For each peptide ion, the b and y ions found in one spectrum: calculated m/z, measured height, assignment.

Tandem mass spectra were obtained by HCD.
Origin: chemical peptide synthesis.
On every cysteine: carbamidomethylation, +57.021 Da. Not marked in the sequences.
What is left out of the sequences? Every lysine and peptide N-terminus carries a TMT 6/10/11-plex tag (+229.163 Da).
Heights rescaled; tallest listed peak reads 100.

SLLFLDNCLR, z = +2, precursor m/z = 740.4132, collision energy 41
175.119	47	y1
288.203	10	y2
317.202	51	b1
430.286	51	b2
448.234	6	y3
543.370	63	b3
562.277	100	y4
677.304	9	y5
690.439	52	b4
790.388	9	y6
803.523	13	b5
918.550	28	b6
937.456	18	y7
1032.593	7	b7
1050.540	15	y8
1163.624	9	y9
1192.623	2	b8

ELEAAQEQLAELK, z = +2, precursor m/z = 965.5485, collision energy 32
359.213	67	b1
376.276	85	y1
472.297	44	b2
489.360	78	y2
601.339	100	b3
618.402	50	y3
672.377	77	b4
689.440	68	y4
743.414	71	b5
786.446	1	y12(2+)
802.524	39	y5
871.472	52	b6
930.582	37	y6
1000.515	56	b7
1059.625	42	y7
1128.573	51	b8
1187.683	37	y8
1241.657	42	b9
1258.720	42	y9
1312.695	35	b10
1329.758	45	y10
1441.737	44	b11
1458.800	25	y11
1554.821	22	b12
1571.884	22	y12

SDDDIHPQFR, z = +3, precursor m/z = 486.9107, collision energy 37
175.119	11	y1
274.153	9	y4(2+)
317.202	2	b1
322.187	6	y2
342.682	8	y5(2+)
432.229	8	b2
450.246	9	y3
456.717	2	b6(2+)
514.251	1	y8(2+)
547.299	96	y4
662.283	100	b4
684.358	6	y5
775.367	16	b5
912.426	1	b6

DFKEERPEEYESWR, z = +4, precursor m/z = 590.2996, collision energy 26
175.119	24	y1
345.197	15	b1
361.198	3	y2
421.908	43	b6(3+)
425.265	8	b3(2+)
448.230	24	y3
489.787	100	b4(2+)
497.273	18	b8(3+)
540.287	24	b9(3+)
548.241	10	y8(2+)
554.308	14	b5(2+)
577.273	13	y4
594.642	4	b10(3+)
626.291	9	y9(2+)
632.359	8	b6(2+)
637.656	52	b11(3+)
666.667	44	b12(3+)
672.000	37	y13(3+)
690.813	82	y10(2+)
728.693	28	b13(3+)
740.336	20	y5
869.379	13	y6
999.496	13	b12(2+)

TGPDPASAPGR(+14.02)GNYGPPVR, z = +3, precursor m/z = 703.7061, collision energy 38
175.119	12	y1
331.218	7	b1
388.239	5	b2
468.293	3	y4
525.314	2	y5
592.320	2	y11(2+)
600.319	55	b4
627.839	2	y12(2+)
671.355	1	y13(2+)
688.378	2	y6
697.372	1	b5
711.370	2	b13(2+)
755.400	100	y15(2+)
768.409	3	b6
792.902	1	b14(2+)
802.421	1	y7
812.913	2	y16(2+)
821.413	14	b15(2+)
855.441	2	b7
859.442	6	y8
861.440	3	y17(2+)
869.939	1	b16(2+)
889.950	4	y18(2+)
926.478	4	b8
968.000	4	b18(2+)
1307.691	1	b12

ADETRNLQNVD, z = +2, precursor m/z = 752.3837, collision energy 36
233.113	6	y2
301.207	12	b1
401.716	12	b5(2+)
416.234	56	b2
458.738	15	b6(2+)
515.280	6	b7(2+)
545.277	32	b3
579.309	35	b8(2+)
636.331	100	b9(2+)
646.325	15	b4
685.865	29	b10(2+)
802.426	6	b5
858.443	6	y7
916.469	3	b6
959.490	24	y8
1029.553	3	b7
1088.533	24	y9
1203.560	9	y10

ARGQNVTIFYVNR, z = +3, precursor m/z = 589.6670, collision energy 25
175.119	65	y1
378.719	27	b5(2+)
388.230	18	y3
428.254	67	b6(2+)
478.777	76	b7(2+)
535.319	84	b8(2+)
551.294	45	y4
608.854	89	b9(2+)
690.385	100	b10(2+)
698.362	88	y5
739.919	69	b11(2+)
796.941	76	b12(2+)
811.446	52	y6
912.494	92	y7
1011.562	16	y8
1069.632	13	b8
1125.605	8	y9

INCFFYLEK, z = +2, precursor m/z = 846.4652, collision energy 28
343.254	98	b1
376.276	100	y1
457.297	30	b2
505.318	43	y2
617.328	25	b3
618.402	35	y3
764.396	33	b4
781.466	46	y4
911.465	34	b5
928.534	31	y5
1074.528	22	b6
1075.603	19	y6
1187.612	19	b7
1235.633	13	y7
1316.655	31	b8
1349.676	42	y8

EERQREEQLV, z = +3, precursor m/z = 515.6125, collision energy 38
118.086	27	y1
231.170	24	y2
322.682	14	b3(2+)
359.213	37	b1
387.211	22	y6(2+)
464.762	10	b5(2+)
488.255	10	b2
529.283	21	b6(2+)
593.812	100	y9(2+)
644.357	13	b3
657.834	48	b8(2+)
714.376	9	b9(2+)